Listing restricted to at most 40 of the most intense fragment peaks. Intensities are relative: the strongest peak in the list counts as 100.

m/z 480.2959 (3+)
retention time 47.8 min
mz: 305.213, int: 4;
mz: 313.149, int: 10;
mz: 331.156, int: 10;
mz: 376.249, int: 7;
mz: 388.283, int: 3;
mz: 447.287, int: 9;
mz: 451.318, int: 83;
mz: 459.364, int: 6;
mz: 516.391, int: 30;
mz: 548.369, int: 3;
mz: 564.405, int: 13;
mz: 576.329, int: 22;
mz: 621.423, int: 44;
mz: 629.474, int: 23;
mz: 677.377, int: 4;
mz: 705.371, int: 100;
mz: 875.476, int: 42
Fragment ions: 451.32 y1 | 564.41 y2 | 621.42 y3 | 376.25 b1 | 447.29 b2 | 576.33 b3 | 705.37 b4 | 875.48 b6 | 677.38 a4 | 305.21 intact tag
Peptide matches:
1. (tmtpro)-AAEEIGIK(tmtpro) - 0.99
Formula: C52[13C]14H113N11[15N]4O19 | Monoisotopic mass: 1437.8688 Da | Share of listed intensity explained: 80% | Cleavages seen: 7 of 7 | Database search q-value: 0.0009 | Stretches of unproven order: none

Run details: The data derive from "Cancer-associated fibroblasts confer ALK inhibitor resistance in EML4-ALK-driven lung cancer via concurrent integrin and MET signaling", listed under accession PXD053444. The material is from Homo sapiens. The digesting enzyme was trypsin. These spectra were measured on Q Exactive.